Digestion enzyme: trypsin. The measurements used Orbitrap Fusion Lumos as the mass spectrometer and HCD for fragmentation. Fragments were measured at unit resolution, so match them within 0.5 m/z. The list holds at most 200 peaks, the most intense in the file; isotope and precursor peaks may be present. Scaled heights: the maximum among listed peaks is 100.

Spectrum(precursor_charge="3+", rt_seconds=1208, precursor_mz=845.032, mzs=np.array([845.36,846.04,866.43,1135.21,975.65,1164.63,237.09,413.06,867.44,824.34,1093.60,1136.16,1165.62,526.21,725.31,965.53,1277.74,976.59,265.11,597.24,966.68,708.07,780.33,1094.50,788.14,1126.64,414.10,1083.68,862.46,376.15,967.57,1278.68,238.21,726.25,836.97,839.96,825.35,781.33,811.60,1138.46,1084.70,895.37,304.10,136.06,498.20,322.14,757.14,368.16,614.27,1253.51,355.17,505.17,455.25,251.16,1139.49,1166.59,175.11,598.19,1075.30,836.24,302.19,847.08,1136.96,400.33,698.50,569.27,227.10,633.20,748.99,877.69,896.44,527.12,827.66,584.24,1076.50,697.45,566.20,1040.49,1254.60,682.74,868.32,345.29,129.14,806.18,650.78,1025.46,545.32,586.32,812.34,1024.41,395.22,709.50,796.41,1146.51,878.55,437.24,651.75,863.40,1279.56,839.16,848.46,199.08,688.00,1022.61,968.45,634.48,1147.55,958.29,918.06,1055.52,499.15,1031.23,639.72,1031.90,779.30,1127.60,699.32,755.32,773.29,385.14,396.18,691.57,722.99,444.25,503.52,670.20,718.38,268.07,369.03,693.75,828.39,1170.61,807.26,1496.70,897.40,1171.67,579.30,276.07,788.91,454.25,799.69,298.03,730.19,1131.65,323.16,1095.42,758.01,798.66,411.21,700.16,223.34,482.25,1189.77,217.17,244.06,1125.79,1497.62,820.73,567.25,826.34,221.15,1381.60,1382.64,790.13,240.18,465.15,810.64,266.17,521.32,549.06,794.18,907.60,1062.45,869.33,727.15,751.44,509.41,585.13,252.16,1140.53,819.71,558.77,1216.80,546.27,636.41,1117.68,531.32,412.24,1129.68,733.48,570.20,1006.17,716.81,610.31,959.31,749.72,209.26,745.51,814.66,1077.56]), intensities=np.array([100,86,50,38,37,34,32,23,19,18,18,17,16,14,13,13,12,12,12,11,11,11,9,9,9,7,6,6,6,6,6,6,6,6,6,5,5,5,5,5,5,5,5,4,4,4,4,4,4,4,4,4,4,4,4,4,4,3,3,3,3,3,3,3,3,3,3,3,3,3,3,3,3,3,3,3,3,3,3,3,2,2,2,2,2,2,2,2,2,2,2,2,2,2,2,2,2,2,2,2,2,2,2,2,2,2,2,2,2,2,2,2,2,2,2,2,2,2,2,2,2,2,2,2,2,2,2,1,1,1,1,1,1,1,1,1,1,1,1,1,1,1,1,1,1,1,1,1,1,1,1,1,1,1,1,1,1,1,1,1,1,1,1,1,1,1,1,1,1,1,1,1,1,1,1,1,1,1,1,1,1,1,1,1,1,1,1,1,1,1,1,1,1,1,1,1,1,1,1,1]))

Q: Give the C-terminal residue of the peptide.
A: Arginine (R).

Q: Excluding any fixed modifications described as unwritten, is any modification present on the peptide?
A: No.

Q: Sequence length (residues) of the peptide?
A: 21 amino acid residues.

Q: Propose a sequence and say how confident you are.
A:
1. TYCSEPEKVDKDNEDFQESNR (prob. 99%)

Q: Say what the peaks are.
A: 175.11 -> y1+, 376.15 -> y3+, 505.17 -> y4+, 633.20 -> y5+, 780.33 -> y6+, 895.37 -> y7+, 1024.41 -> y8+, 1138.46 -> y9+, 1253.51 -> y10+, 1381.60 -> y11+, 1496.70 -> y12+, 862.46 -> y14++, 975.65 -> y16++, 1083.68 -> y18++, 1135.21 -> y19++, 757.14 -> y19+++, 265.11 -> b2+, 368.16 -> b3+, 455.25 -> b4+, 584.24 -> b5+, 237.09 -> a2+, 136.06 -> imm. Y, 585.13 -> b5+ M+1, 781.33 -> y6+ M+1, 896.44 -> y7+ M+1, 1139.49 -> y9+ M+1, 1254.60 -> y10+ M+1, 1382.64 -> y11+ M+1, 1497.62 -> y12+ M+1